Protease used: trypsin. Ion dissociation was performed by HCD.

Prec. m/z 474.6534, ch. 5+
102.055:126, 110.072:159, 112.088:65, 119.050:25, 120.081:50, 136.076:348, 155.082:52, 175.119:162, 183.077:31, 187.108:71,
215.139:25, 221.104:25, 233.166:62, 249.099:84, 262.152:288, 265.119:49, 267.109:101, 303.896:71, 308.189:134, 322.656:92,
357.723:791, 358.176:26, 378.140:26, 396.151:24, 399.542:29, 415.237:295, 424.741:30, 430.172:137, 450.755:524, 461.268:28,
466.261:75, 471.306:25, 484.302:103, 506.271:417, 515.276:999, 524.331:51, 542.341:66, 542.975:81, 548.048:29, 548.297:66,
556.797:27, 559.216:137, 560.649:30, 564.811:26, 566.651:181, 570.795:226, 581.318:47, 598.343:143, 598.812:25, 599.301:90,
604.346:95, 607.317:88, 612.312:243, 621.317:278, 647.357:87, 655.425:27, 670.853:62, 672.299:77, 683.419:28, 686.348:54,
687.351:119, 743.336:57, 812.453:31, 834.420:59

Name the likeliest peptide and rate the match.
YEHELALRQTVEADVNGLRR
Posterior probability: 99%

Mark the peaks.
102.055 [imm. E], 110.072 [imm. H], 112.088 [imm. R-NH3], 136.076 [imm. Y], 175.119 [y1+], 249.099 [internal EH-H2O], 265.119 [a2+], 267.109 [internal EH], 308.189 [y5++], 357.723 [y6++], 378.140 [internal EHE-H2O], 396.151 [internal EHE], 415.237 [y7++], 430.172 [b3+], 450.755 [y8++], 484.302 [y4-NH3+], 506.271 [y9-H2O++], 515.276 [y9++], 542.975 [y14+++], 559.216 [b4+], 564.811 [y10++], 566.651 [y15+++], 570.795 [b9++], 598.343 [y5-NH3+], 604.346 [y16+++], 612.312 [b10-H2O++], 621.317 [b10++], 647.357 [y17+++], 670.853 [b11++], 672.299 [b5+], 743.336 [b6+]

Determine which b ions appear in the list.
b3, b4, b5, b6, b9, b10 and b11.